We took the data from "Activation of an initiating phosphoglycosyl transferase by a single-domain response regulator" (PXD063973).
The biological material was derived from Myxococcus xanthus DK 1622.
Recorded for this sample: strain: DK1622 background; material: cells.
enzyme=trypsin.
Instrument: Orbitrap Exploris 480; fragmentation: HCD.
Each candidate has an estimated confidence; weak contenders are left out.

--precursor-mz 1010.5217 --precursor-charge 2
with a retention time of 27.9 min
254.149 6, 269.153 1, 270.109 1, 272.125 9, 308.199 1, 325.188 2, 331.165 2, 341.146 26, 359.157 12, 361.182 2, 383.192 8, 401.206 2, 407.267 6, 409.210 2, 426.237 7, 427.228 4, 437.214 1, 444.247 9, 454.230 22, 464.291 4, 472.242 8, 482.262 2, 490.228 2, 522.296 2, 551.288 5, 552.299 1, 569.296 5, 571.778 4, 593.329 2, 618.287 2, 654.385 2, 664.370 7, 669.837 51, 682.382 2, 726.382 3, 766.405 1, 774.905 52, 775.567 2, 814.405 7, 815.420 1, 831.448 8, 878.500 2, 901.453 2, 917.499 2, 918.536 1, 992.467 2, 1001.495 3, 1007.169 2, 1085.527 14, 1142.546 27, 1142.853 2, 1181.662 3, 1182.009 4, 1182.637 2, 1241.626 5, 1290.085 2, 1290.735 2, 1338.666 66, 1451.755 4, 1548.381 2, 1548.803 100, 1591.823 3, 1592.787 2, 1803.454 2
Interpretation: AEASIPLPVGPSSPVQEGER [0.99]
PTMs: none
Formula: C87H142N24O31
Precursor error: +0.8 ppm
Explained intensity: 87%
Cleavages seen: 12 of 19
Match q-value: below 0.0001
From protein: Tetratricopeptide repeat protein (MXAN_4015, Q1D578)
Residues whose order the peaks leave open: A1-A3, P11-S13, P14-V15, G18-R20
Peak annotations:
ion	m/z
y3	361.182
y4	490.228
y5	618.287
y7	814.405
y10	1085.527
y11	1142.546
y11^2	571.778
y12	1241.626
y13	1338.666
y13^2	669.837
y14	1451.755
y14^2	726.382
y15	1548.803
y15^2	774.905
y16^2	831.448
b3	272.125
b4	359.157
b5	472.242
b6	569.296
b7	682.382
b9	878.500
b4-H2O	341.146
b5-H2O	454.230
b6-H2O	551.288
b7-H2O	664.370
a4	331.165
a5	444.247
a7	654.385
internal PVG	254.149
internal PLP	308.199
internal PVQ	325.188
internal EASI	401.206
internal PLPV	407.267
internal PLPVG	464.291